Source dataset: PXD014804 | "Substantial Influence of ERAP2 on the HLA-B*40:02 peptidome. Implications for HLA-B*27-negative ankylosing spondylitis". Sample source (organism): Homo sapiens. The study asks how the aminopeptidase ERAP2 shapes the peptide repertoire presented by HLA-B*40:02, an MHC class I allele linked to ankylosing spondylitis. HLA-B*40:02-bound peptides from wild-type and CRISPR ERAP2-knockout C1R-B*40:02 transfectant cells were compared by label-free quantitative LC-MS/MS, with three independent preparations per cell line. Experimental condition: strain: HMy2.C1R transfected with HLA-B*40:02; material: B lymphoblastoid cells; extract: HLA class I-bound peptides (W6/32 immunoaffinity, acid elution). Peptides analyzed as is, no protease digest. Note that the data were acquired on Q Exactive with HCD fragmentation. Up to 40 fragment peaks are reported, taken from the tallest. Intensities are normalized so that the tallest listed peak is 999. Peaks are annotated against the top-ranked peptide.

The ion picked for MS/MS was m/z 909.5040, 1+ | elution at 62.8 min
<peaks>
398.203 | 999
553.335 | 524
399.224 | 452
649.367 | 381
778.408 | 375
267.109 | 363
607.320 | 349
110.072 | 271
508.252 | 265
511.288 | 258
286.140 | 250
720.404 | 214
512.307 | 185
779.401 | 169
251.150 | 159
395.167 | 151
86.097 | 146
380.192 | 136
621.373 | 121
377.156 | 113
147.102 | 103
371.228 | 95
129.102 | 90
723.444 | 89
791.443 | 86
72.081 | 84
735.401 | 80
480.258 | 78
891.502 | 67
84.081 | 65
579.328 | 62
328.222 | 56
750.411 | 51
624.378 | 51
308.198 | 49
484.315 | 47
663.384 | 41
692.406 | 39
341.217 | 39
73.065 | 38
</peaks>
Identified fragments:
72.081 → imm. V
86.097 → imm. L/I
110.072 → imm. H
251.150 → internal IH
267.109 → internal HE
286.140 → b3
371.228 → a4
380.192 → y3-H2O
398.203 → y3
399.224 → b4
484.315 → a5
511.288 → y4
512.307 → b5
621.373 → a6
649.367 → b6
723.444 → y6
750.411 → a7
778.408 → b7
Best candidate: ADVIIHEI 0.99
Modified residues: none
Formula: C41H68N10O13
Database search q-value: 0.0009
Stretches of unproven order: A1-D2